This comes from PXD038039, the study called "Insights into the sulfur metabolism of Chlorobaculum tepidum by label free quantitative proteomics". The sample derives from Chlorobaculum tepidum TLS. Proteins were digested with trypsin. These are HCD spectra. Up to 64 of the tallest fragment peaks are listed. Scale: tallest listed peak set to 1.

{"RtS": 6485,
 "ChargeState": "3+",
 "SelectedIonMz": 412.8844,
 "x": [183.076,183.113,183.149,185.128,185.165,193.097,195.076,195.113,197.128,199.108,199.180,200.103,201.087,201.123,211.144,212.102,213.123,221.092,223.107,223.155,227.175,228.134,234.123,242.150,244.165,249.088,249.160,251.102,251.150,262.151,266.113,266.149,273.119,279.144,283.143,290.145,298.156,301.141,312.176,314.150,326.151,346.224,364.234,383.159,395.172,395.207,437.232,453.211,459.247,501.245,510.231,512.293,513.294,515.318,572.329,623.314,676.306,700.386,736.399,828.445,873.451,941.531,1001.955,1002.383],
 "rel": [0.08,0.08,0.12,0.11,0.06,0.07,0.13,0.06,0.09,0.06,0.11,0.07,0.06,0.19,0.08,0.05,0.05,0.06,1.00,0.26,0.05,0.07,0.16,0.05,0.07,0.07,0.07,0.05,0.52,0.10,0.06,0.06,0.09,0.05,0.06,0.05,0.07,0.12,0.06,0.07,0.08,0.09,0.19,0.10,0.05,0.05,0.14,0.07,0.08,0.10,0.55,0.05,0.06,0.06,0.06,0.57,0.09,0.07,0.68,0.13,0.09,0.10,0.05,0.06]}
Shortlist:
1. SYIHLIGYDR - 99%
Modifications: none | Chemical formula: C57H85N15O16 | Share of listed intensity explained: 56% | Cleavages seen: 7 of 9 | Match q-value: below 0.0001 | From protein: DNA 3'-5' helicase (uvrD, Q8KFI3)
Peak labels:
290.145 y2
453.211 y3
510.231 y4
623.314 y5
736.399 y6
873.451 y7
437.232 y7^2
251.102 b2
501.245 b4
273.119 y2-17
223.107 a2
193.097 internal GY-28
199.180 internal LI-28
221.092 internal GY
223.155 internal IH-28
227.175 internal LI
251.150 internal IH
364.234 internal IHL
Probably co-isolated: AQPLQQLFHR [z=3] - b2 200.103, y2 312.176, y3 459.247, y4 572.329, y5 700.386, y6 828.445, y7 941.531